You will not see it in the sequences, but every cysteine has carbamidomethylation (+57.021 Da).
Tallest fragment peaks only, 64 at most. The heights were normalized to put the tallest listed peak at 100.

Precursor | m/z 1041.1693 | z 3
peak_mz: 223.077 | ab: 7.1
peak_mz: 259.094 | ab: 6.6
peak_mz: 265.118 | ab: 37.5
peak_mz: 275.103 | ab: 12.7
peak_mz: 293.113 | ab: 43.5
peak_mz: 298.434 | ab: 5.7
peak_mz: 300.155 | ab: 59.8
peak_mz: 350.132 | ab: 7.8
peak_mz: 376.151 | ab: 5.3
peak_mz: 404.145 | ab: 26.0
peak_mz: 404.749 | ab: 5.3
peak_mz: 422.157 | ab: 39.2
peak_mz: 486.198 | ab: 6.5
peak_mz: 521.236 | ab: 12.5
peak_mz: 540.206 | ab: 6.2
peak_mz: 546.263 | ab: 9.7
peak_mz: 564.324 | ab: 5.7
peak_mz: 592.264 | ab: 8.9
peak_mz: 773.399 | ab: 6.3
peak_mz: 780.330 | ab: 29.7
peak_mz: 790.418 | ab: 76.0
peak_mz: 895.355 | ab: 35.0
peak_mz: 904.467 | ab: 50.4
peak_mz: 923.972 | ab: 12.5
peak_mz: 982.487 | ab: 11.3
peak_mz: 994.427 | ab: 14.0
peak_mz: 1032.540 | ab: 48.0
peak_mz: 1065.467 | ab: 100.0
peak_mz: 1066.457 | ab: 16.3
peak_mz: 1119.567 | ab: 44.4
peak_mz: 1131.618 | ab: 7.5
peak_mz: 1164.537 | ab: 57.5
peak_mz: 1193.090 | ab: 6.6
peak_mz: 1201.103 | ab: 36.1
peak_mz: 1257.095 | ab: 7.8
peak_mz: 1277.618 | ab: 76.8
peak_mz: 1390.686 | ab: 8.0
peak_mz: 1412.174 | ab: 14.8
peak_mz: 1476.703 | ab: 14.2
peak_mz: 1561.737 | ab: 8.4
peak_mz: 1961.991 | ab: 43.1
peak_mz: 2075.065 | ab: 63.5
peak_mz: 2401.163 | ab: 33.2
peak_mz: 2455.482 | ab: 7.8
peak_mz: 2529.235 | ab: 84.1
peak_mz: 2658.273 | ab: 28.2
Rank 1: GIEYEEYYIDNMTQQLVKNPERFNK
Match probability: 99%
Modified residues: none
Elemental formula: C139H209N35O45S
Calculated monoisotopic mass: 3120.4863 Da
Bonds covered: 12 of 24
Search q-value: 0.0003
Source protein: Putative isocitrate/isopropylmalate dehydrogenase (icd, A0A060HKT0)
Precursor neutral mass: 3120.486 Da
Residues whose order the peaks leave open: G1-E3, Y4-E5, N11-L16, P20-E21, R22-K25
Fragment ions:
790.418,y6+
2075.065,y17+
300.155,b3+
904.467,y7+
1032.540,y8+
1119.567,y18++
293.113,internal EY
1961.991,y16+
422.157,internal EYE
265.118,internal EY-CO
1201.103,y19++
2401.163,y19+
404.145,internal EYE-H2O
275.103,internal EY-H2O
923.972,y15++
592.264,b5+
1257.095,y20-NH3++
1131.618,y9+
259.094,internal EE
773.399,y6-NH3+
564.324,y4+

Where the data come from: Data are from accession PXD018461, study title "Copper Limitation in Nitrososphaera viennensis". The analysed material came from Nitrososphaera viennensis EN76. Conditions of this sample: strain: EN76; material: cells; treatment: copper limitation (TETA chelator); time: 13 days; extract: TRIzol protein extract. Protease for the digest: trypsin. These spectra were measured on Q Exactive Plus. Fragment m/z values are singly charged equivalents where a charge could be assigned, and as recorded otherwise.